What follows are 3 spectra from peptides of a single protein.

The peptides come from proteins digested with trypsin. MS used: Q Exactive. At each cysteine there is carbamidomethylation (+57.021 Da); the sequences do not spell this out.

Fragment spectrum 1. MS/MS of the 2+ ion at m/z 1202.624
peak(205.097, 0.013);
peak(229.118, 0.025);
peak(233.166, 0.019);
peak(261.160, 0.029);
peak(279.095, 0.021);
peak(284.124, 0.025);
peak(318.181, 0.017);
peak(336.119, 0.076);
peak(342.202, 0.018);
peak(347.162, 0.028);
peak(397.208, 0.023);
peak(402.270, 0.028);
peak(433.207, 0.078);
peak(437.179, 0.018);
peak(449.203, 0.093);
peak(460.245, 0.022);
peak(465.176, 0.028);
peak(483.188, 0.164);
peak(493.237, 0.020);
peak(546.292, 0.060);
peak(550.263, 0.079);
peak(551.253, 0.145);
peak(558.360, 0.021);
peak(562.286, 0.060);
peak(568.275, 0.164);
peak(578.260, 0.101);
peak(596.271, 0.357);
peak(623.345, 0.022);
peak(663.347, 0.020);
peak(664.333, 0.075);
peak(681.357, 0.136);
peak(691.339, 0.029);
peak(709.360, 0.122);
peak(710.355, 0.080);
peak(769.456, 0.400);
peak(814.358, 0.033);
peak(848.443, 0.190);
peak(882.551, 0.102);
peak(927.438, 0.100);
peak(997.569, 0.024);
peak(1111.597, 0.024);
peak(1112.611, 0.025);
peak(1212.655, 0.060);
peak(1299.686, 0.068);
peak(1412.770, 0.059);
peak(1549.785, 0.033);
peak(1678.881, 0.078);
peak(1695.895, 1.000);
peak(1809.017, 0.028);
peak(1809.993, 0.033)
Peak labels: 1695.895 [y17] | 769.456 [y8] | 596.271 [b5] | 848.443 [y17^2+] | 483.188 [b4] | 568.275 [a5] | 681.357 [a6] | 709.360 [b6] | 882.551 [y9] | 578.260 [b5-H2O] | 449.203 [internal GYDL] | 1678.881 [y17-NH3] | 336.119 [internal GYD] | 1299.686 [y13] | 1212.655 [y12] | 1412.770 [y14] | 691.339 [b6-H2O] | 402.270 [y4] | 465.176 [b4-H2O] | 284.124 [internal PGE] | 229.118 [internal DL] | 997.569 [y10] | 1111.597 [y11] | 397.208 [internal IPGE] | 558.360 [y6] | 279.095 [internal YD] | 342.202 [internal DLI] | 205.097 [b2]
Assignment: FGYDLIPGELSTNDIPNGVAAIK (prob. 0.99)

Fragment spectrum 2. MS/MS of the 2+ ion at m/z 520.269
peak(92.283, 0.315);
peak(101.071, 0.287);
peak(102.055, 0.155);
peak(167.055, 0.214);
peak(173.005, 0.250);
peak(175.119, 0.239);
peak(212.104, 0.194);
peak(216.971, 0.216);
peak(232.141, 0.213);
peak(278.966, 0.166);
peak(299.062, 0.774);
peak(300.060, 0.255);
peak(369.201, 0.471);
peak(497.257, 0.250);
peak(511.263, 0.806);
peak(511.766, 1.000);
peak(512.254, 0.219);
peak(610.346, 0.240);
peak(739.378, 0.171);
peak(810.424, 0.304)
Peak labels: 511.766 [parent-H2O^2+ M+1] | 511.263 [parent-H2O^2+] | 369.201 [y3] | 810.424 [y7] | 101.071 [a1] | 497.257 [y4] | 610.346 [y5] | 175.119 [y1] | 232.141 [y2] | 212.104 [b2-H2O] | 739.378 [y6] | 102.055 [immonium E]
Assignment: QTAELQHGR (prob. 0.99)

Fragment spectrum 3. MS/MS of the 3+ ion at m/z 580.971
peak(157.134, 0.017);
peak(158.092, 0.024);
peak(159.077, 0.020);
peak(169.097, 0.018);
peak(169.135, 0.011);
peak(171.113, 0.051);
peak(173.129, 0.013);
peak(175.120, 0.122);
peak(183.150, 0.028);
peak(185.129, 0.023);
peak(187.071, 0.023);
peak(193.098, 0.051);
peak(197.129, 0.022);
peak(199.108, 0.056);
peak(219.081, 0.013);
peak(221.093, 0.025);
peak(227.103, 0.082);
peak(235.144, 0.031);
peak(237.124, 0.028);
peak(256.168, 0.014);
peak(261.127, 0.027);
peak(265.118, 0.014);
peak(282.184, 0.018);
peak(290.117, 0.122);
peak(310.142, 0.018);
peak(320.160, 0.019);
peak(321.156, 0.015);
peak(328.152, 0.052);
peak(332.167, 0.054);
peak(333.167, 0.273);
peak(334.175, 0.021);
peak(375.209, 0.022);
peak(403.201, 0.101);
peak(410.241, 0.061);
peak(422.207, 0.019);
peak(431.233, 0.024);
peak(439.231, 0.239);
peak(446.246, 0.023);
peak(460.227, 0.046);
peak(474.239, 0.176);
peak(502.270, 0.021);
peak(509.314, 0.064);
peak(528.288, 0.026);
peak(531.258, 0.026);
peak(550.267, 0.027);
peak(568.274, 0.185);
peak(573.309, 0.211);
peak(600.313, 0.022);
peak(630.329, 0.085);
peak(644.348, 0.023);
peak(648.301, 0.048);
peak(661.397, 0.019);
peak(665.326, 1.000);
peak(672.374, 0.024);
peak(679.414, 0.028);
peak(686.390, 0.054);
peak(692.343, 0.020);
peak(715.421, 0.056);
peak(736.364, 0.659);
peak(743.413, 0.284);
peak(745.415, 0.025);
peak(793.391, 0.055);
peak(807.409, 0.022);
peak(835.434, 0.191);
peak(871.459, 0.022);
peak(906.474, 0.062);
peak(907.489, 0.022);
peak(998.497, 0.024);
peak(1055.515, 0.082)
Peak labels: 665.326 [y5] | 736.364 [y6] | 743.413 [b8] | 333.167 [y5^2+] | 439.231 [y3] | 573.309 [b6] | 835.434 [y7] | 568.274 [y4] | 474.239 [b5] | 290.117 [b3] | 175.120 [y1] | 403.201 [b4] | 1055.515 [y9] | 227.103 [internal PE] | 906.474 [b9] | 410.241 [b5-CH4SO] | 715.421 [a8] | 199.108 [internal PE-CO] | 332.167 [internal AM[Oxidation]L] | 686.390 [b7] | 328.152 [internal PET] | 171.113 [internal AV] | 193.098 [internal GY-CO] | 648.301 [y5-NH3] | 237.124 [internal TY-CO] | 679.414 [b8-CH4SO] | 550.267 [y4-H2O] | 261.127 [internal M[Oxidation]L] | 221.093 [internal GY] | 998.497 [y8] | 431.233 [internal M[Oxidation]LAV] | 158.092 [y1-NH3] | 185.129 [internal LA] | 446.246 [a5] | 375.209 [a4] | 334.175 [internal LGY] | 320.160 [internal GYV] | 422.207 [y3-NH3] | 169.097 [internal AP] | 310.142 [internal PET-H2O] | 157.134 [internal LA-CO] | 321.156 [y2-NH3] | 265.118 [internal TY] | 219.081 [internal AM[Oxidation]]
Assignment: AAM[Oxidation]LAVLGYVAPETYR (prob. 0.99)

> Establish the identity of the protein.
Fucoxanthin-chlorophyll a-c binding protein, plastid (Lhcf11, B8BVI1, Thalassiosira pseudonana).

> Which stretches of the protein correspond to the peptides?
AAMLAVLGYVAPETYR (72-87), FGYDLIPGELSTNDIPNGVAAIK (88-110), QTAELQHGR (151-159).

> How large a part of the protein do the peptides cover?
48 of 196 residues; coverage 24%.